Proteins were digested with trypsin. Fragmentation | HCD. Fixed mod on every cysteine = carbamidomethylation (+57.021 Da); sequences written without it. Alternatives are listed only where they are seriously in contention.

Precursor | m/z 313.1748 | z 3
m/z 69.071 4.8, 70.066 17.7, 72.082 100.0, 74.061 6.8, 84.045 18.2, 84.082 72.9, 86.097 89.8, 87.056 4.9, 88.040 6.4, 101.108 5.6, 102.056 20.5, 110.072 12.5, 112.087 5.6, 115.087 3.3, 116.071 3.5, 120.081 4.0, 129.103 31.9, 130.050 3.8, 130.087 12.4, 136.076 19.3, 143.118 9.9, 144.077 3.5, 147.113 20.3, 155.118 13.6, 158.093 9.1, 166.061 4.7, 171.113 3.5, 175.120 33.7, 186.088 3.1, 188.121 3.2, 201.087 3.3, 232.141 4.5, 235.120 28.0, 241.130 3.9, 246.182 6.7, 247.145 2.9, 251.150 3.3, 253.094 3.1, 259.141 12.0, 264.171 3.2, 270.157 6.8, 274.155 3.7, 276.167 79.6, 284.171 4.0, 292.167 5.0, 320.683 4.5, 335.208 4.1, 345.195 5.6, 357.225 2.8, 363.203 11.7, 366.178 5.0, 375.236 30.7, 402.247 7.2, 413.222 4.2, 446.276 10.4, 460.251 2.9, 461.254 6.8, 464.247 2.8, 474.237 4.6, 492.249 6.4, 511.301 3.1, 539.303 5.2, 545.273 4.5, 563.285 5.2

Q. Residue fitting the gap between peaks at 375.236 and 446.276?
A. The peaks are 71.040 apart, matching alanine (A) with residue mass 71.037.

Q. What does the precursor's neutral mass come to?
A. 936.503 Da. Working: subtract the proton mass 1.00728 from the m/z, then multiply by 3.

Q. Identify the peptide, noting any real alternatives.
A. KYAEAVTR, probability 0.99

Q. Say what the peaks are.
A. 72.08 = V immonium; 74.06 = T immonium; 84.05 = E-H2O immonium; 84.08 = K-NH3 immonium; 101.11 = a1; 102.06 = E immonium; 112.09 = R-NH3 immonium; 136.08 = Y immonium; 143.12 = AV-CO internal; 158.09 = y1-NH3; 171.11 = AV internal; 175.12 = y1; 188.12 = y3^2; 201.09 = AE internal; 259.14 = y2-NH3; 264.17 = a2; 274.16 = b2-H2O; 276.17 = y2; 292.17 = b2; 335.21 = a3; 345.20 = b3-H2O; 357.23 = y3-H2O; 363.20 = b3; 375.24 = y3; 446.28 = y4; 474.24 = b4-H2O; 492.25 = b4; 545.27 = b5-H2O; 563.29 = b5

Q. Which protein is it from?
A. Phosphoglycerate kinase 1 (PGK1, P00558), residues 323 to 330.

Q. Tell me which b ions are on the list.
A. b2, b3, b4 and b5.

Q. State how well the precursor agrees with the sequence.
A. Calculated m/z 313.1749 implies an error of -0.3 ppm.

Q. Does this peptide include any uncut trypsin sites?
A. Missed cleavage count: 1; located after K1.